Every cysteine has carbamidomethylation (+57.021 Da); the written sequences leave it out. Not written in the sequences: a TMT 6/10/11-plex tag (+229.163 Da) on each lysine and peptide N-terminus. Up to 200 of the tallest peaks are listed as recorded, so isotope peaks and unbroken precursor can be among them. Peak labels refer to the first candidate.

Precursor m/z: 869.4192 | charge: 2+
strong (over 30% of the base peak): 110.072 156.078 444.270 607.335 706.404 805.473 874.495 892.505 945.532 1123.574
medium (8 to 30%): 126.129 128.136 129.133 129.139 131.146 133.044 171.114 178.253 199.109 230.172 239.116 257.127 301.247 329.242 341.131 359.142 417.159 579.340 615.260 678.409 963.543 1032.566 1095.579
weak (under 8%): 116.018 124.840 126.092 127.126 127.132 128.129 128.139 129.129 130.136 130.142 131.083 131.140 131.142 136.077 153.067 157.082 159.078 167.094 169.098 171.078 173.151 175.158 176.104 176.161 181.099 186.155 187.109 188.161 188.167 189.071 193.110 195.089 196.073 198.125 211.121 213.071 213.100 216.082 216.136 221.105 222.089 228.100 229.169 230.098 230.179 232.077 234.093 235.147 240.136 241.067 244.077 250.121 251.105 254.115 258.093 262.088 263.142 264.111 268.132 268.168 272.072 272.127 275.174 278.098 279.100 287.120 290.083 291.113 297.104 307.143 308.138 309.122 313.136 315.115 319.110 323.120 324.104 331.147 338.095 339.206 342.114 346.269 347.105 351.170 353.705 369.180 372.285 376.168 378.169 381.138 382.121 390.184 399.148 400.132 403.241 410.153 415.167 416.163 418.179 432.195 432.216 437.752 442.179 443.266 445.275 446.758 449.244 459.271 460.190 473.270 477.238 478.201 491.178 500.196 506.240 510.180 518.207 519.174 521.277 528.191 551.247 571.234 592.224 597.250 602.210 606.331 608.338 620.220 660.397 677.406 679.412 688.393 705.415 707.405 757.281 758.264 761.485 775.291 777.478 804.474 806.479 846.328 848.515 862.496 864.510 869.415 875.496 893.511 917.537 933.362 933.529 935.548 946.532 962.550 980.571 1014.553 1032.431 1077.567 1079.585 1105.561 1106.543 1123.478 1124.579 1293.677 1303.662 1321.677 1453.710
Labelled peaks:
| m/z | ion |
|---|---|
| 110.072 | imm. H |
| 126.129 | tag reporter |
| 127.126 | tag reporter |
| 127.132 | tag reporter |
| 128.129 | tag reporter |
| 128.136 | tag reporter |
| 128.139 | tag reporter |
| 129.129 | tag reporter |
| 129.133 | tag reporter |
| 129.139 | tag reporter |
| 130.136 | tag reporter |
| 130.142 | tag reporter |
| 131.083 | int SA-CO |
| 131.140 | tag reporter |
| 131.142 | tag reporter |
| 131.146 | tag reporter |
| 133.044 | imm. C(cam) |
| 136.077 | imm. Y |
| 156.078 | y1 |
| 157.082 | y1 13C |
| 159.078 | int SA |
| 169.098 | int VS-H2O |
| 171.114 | int PT-CO |
| 181.099 | int PT-H2O |
| 187.109 | int VS |
| 199.109 | int PT |
| 230.098 | int CP-CO |
| 230.172 | whole tag |
| 232.077 | int AC |
| 234.093 | int TC-CO |
| 235.147 | int YV-CO |
| 239.116 | y2-H2O |
| 244.077 | int TC-H2O |
| 251.105 | int DY-CO |
| 257.127 | y2 |
| 258.093 | int CP |
| 262.088 | int TC |
| 263.142 | int YV |
| 279.100 | int DY |
| 301.247 | a1 |
| 319.110 | int SAC |
| 329.242 | b1 |
| 341.131 | int CPT-H2O |
| 359.142 | int CPT |
| 378.169 | int DYV |
| 399.148 | y3-H2O |
| 416.163 | int SACP |
| 417.159 | y3 |
| 418.179 | int VSAC |
| 444.270 | b2 |
| 445.275 | b2 13C |
| 449.244 | int YVVS |
| 460.190 | int PTCT |
| 477.238 | int DYVV |
| 500.196 | y4-H2O |
| 518.207 | y4 |
| 519.174 | int CPTC |
| 579.340 | a3 |
| 597.250 | y5-H2O |
| 607.335 | b3 |
| 608.338 | b3 13C |
| 615.260 | y5 |
| 678.409 | a4 |
| 679.412 | a4 13C |
| 688.393 | b4-H2O |
| 706.404 | b4 |
| 707.405 | b4 13C |
| 757.281 | y6-H2O |
| 775.291 | y6 |
| 777.478 | a5 |
| 805.473 | b5 |
| 806.479 | b5 13C |
| 846.328 | y7 |
| 864.510 | a6 |
| 869.415 | precursor 2+ |
| 874.495 | b6-H2O |
| 875.496 | b6-H2O 13C |
| 892.505 | b6 |
| 893.511 | b6 13C |
| 933.362 | y8 |
| 935.548 | a7 |
| 945.532 | b7-H2O |
| 946.532 | b7-H2O 13C |
| 963.543 | b7 |
| 1032.431 | y9 |
| 1095.579 | a8 |
| 1105.561 | b8-H2O |
| 1123.574 | b8 |
| 1124.579 | b8 13C |
| 1293.677 | a10 |
| 1303.662 | b10-H2O |
| 1321.677 | b10 |
Leading candidate: VDYVVSACPTCTH 99%
PTMs: only the fixed ones; Molecular formula: C71[13C]4H117N18[15N]O24S2; Monoisotopic mass: 1736.8065 Da; Precursor mass error: +10.0 ppm; Matched intensity: 85%; Bond coverage: 12 of 12; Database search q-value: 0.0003; Organism: Desulfitobacterium hafniense; Observed mass: 1736.824 Da; Peptide ends: one end was not made by the enzyme

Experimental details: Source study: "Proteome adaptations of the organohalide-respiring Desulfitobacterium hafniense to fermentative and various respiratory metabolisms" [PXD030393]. The sample originates from Desulfitobacterium hafniense DCB-2. The sample: strain: DCB-2; material: cells; extract: OFF-Gel peptide fraction; fraction: 05. Digest: trypsin. Instrument: Orbitrap Fusion Lumos (fragmentation by HCD).